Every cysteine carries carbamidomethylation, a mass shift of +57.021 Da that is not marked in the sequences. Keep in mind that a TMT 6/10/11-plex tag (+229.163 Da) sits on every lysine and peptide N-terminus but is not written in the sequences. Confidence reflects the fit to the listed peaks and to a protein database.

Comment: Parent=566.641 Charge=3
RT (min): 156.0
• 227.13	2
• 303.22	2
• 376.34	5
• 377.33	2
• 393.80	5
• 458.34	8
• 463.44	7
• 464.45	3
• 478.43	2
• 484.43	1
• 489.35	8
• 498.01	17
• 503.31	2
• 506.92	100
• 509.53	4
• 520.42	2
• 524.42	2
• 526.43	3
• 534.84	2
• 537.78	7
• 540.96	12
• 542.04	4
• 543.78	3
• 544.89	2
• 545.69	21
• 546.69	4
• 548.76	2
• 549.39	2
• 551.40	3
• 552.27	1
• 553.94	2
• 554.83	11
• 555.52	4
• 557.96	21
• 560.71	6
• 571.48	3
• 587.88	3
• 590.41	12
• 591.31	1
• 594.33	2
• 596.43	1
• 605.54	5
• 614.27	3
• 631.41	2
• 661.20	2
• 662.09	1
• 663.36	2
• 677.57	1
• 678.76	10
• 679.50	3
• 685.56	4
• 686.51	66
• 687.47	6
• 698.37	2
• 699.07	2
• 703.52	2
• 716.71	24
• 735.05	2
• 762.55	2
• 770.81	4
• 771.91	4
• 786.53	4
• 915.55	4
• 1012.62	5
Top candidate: LDIDPET[Dehydrated]ITWQR
Probability: 85%
Other contenders: LDIDPE[Dehydrated]TITWQR (prob. 5%)
Share of listed intensity explained: 60% | Bonds covered: 7 of 11 | From protein: C-1-tetrahydrofolate synthase, cytoplasmic (MTHFD1, P11586) | Neutral mass: 1696.901 Da
Peak identities under the best match: 393.80: y6++, 489.35: y3, 498.01: y8-H2O++, 506.92: y8++, 545.69: b8-H2O++, 554.83: b8++, 571.48: b3, 590.41: y4, 591.31: y4 13C, 605.54: b9++, 678.76: y11++, 686.51: b4, 687.47: b4 13C, 786.53: y6, 915.55: y7, 1012.62: y8

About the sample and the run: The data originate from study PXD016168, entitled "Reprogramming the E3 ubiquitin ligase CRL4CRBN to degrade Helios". The sample analysed here came from Homo sapiens. Sample conditions: run type: fraction series; strain: Jurkat; material: cells; health: T-cell acute lymphoblastic leukemia cell line; time: 4 hours; tmt channels: vehicle (DMSO) x3, ALV1 1 µM, ALV2 1 µM; fraction: 18. Protein cleavage by trypsin. Acquisition details: instrument Orbitrap Fusion Lumos, fragmentation CID. Fragment m/z values are accurate only to about 0.5.